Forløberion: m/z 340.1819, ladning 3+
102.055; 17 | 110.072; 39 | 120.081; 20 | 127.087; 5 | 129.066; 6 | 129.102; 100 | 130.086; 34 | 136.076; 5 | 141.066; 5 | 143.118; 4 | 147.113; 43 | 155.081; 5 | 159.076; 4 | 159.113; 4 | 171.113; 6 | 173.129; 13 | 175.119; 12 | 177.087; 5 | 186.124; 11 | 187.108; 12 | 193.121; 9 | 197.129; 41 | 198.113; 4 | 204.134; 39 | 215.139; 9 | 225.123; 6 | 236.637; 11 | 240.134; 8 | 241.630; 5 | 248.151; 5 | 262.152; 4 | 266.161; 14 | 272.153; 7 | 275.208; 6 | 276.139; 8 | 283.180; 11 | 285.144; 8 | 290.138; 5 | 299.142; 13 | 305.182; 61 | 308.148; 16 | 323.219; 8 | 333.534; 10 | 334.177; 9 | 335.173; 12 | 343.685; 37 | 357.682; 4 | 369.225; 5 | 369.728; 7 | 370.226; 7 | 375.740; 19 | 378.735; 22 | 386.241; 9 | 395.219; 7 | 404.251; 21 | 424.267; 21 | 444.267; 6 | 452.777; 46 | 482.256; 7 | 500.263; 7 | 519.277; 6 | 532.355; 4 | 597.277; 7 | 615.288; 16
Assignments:
mz,ion
147.11,y1 +K
204.13,y2 +G
305.18,y3 +T
404.25,y4 +V
519.28,y5 +D
266.16,b2 +HK
500.26,b4 +FS
615.29,b5 +D
308.15,b5++
357.68,b6++ +V
129.10,y1-H2O
130.09,y1-NH3
186.12,y2-H2O
187.11,y2-NH3
386.24,y4-H2O
248.15,b2-H2O
395.22,b3-H2O
198.11,b3-H2O++
482.26,b4-H2O
241.63,b4-H2O++
597.28,b5-H2O
299.14,b5-H2O++
334.18,precursor-H2O+++
141.07,internal-TG-H2O
159.08,internal-TG
110.07,immonium H
120.08,immonium F
Proposed sequence: HKFSDVTGK
Est. probability: 99%
PTMs: none | Molecular formula: C45H71N13O14 | Monoisotopic mass: 1017.5243 Da | Intensity explained: 55% | Protein: Myoferlin (MYOF, Q9NZM1) | Protein positions: 883-891 | Organism: Homo sapiens | Observed mass: 1017.524 Da

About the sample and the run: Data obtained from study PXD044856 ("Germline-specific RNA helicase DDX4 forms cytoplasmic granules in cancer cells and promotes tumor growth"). Taxonomy: Homo sapiens. Experimental condition: treatment: control IgG immunoprecipitation; extract: immunoprecipitate. Enzyme: trypsin. Data were collected with HCD fragmentation on LTQ Orbitrap Elite.